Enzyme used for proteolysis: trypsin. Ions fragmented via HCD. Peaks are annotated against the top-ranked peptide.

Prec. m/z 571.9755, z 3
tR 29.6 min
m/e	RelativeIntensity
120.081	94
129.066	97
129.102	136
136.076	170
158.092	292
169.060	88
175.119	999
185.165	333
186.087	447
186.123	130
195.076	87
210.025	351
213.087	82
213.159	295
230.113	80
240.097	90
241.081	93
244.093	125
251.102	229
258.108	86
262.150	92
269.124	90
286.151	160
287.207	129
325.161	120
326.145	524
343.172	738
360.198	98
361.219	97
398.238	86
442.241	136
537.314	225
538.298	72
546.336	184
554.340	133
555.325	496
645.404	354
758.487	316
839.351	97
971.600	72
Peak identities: {"175.119": "y(1)", "262.150": "y(2)", "361.219": "y(3)", "546.336": "y(4)", "645.404": "y(5)", "758.487": "y(6)", "971.600": "y(8)", "258.108": "b(2)", "158.092": "y(1)-NH3", "240.097": "b(2)-H2O", "241.081": "b(2)-NH3", "839.351": "b(7)-H2O", "230.113": "a(2)"}
Assignment: QEINEENVIVK(cam)VSR
How sure: probable
Alternatives: nothing close
Formula: C72H124N22O26 | Calculated monoisotopic mass: 1712.9057 Da | Intensity explained: 33% | Precursor neutral mass: 1712.905 Da | Residues whose order the peaks leave open: Q1-E2, I3-E6, N7-V8